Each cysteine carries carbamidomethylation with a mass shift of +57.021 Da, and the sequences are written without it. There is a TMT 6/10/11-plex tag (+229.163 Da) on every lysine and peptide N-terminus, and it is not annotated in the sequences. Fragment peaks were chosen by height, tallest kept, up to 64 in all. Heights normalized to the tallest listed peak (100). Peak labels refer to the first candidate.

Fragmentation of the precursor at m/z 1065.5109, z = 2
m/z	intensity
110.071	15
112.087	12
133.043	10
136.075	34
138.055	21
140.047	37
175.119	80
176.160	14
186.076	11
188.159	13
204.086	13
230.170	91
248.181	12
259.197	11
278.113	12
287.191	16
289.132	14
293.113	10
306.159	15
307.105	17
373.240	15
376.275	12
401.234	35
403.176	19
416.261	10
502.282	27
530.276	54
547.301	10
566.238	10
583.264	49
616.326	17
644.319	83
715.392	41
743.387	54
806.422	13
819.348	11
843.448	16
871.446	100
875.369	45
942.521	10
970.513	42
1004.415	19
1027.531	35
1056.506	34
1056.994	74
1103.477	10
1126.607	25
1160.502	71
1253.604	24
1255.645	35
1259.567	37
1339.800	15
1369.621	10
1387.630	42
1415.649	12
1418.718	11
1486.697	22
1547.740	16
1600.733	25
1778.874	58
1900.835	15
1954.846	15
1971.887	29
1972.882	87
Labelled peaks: 175.119: y_1 +R; 306.159: y_2 +M; 583.264: y_4 +YN; 875.369: y_6 +YE; 1004.415: y_7 +E; 1103.477: y_8 +V; 1160.502: y_9 +G; 1259.567: y_10 +V; 1387.630: y_11 +Q; 1486.697: y_12 +V; 1600.733: y_13 +N; 287.191: b_1 +G; 401.234: b_2 +N; 530.276: b_3 +E; 644.319: b_4 +N; 743.387: b_5 +V; 871.446: b_6 +Q; 970.513: b_7 +V; 1027.531: b_8 +G; 1126.607: b_9 +V; 1255.645: b_10 +E; 1418.718: b_11 +Y; 1547.740: b_12 +E; 289.132: y_2-NH3; 403.176: y_3-NH3; 566.238: y_4-NH3; 1369.621: y_11-H2O; 259.197: a_1; 373.240: a_2; 502.282: a_3; 616.326: a_4; 715.392: a_5; 843.448: a_6; 942.521: a_7; 1056.506: p-H2O^2+; 1056.994: p-NH3^2+; 278.113: internal-YN; 293.113: internal-EY; 112.087: Imm-R-NH3; 136.075: Imm-Y; 230.170: intact tag
Matches:
1. GNENVQVGVEYEYNMR [confident]
Modified residues: only the fixed ones
Elemental formula: C88[13C]4H141N24[15N]O31S
Mass error: +1.0 ppm
Backbone bonds with an ion: 14 of 15
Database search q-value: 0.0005
Taxon: Nematostella vectensis
Precursor neutral mass: 2129.007 Da
Stretches of unproven order: Y13-N14

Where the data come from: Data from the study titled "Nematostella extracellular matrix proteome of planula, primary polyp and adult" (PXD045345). organism=Nematostella vectensis. Conditions of this sample: material: decellularized mesoglea (extracellular matrix). Cleavage enzyme: trypsin. Instrument for these spectra: Q Exactive.